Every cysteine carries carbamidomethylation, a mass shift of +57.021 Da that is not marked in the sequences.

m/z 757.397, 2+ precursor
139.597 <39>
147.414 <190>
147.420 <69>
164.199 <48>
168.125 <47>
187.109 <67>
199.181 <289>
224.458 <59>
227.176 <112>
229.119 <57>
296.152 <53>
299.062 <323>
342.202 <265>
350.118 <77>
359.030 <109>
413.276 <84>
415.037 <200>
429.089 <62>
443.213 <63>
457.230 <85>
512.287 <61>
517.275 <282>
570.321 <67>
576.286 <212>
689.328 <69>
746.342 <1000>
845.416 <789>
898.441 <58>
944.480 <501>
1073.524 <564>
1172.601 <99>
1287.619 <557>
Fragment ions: 517.275: y5+, 689.328: y7+, 746.342: y8+, 845.416: y9+, 944.480: y10+, 1073.524: y11+, 1172.601: y12+, 1287.619: y13+, 227.176: b2+, 342.202: b3+, 570.321: b5+, 199.181: a2+, 229.119: ID internal, 443.213: DVEV internal, 457.230: IDVE internal
Suggested sequence: IIDVEVVGGDSAPSR, probability 0.99
Molecular formula: C64H108N18O24
Backbone bonds with an ion: 8 of 14
From protein: Uncharacterized protein LOC113498982 isoform X1 (LOC113498982, A0A7E5W497)
Species: Trichoplusia ni
Precursor neutral mass: 1512.779 Da

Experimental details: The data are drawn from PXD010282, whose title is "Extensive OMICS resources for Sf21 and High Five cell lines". The study's record names Spodoptera frugiperda and Trichoplusia ni. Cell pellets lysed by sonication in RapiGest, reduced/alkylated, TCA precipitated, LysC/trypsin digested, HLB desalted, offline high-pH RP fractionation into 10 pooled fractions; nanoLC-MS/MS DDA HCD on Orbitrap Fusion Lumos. Sample conditions: strain: High Five; material: cells; extract: tryptic peptides, high pH reversed-phase prefractionated; method: MaxQuant Andromeda peak list, HCD FTMS. Proteins were digested with trypsin. Where isotope peaks gave a fragment's charge, it was converted to its singly charged m/z.